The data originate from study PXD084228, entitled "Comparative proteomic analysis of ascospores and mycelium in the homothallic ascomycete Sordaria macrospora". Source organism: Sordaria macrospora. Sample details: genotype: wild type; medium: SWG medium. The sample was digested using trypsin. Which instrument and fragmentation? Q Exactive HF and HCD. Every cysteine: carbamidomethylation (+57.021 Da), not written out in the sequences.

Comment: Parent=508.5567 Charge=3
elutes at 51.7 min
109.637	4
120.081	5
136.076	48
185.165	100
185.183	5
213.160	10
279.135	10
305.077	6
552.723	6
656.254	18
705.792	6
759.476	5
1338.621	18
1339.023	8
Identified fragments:
185.165: a2
656.254: y11(2+)
213.160: b2
Leading candidate: VLSPM(ox)SEEDESER
ID confidence: 60%
Lower-ranked matches: other (confidence 40%)